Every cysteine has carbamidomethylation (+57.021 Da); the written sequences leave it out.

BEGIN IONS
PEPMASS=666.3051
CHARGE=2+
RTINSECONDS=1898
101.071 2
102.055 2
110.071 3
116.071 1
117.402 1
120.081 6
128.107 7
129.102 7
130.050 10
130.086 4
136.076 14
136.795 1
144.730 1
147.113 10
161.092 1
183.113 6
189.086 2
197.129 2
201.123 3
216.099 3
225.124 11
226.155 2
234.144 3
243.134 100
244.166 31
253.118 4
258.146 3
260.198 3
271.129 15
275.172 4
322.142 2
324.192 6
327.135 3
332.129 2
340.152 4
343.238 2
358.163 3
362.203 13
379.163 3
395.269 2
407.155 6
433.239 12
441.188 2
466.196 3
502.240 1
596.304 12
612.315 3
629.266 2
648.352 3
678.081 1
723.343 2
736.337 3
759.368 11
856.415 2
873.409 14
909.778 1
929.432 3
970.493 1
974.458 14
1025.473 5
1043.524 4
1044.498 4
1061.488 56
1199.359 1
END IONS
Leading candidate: (+42.01)-DISTNYYASQK [99%]
Modified residues: acetylation on the N-terminus
Molecular formula: C58H86N14O22
Theoretical neutral mass: 1330.6041 Da
Precursor error: -6.4 ppm
Neutral mass: 1330.596 Da
Identified fragments: a2+ = 243.134 | y9+ = 1061.488 | b2+ = 271.129 | y8+ = 974.458 | imm Y = 136.076 | y7+ = 873.409 | y3+ = 362.203 | y4+ = 433.239 | y5+ = 596.304 | y6+ = 759.368 | y1+ = 147.113 | a1+ = 130.050 | y1-H2O+ = 129.102 | IS-H2O internal = 183.113 | y2+ = 275.172 | b3-H2O+ = 340.152 | b2-H2O+ = 253.118 | y1-NH3+ = 130.086 | b3+ = 358.163 | YY internal = 327.135 | STNY internal = 466.196 | TN internal = 216.099 | TNY internal = 379.163 | IS internal = 201.123 | y2-NH3+ = 258.146 | YAS internal = 322.142 | imm Q = 101.071 | ST internal = 189.086 | ST-CO internal = 161.092

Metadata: Species: Homo sapiens. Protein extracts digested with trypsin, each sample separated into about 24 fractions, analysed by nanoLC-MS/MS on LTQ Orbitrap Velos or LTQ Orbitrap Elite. Enzyme: trypsin. Tandem mass spectra were obtained by HCD.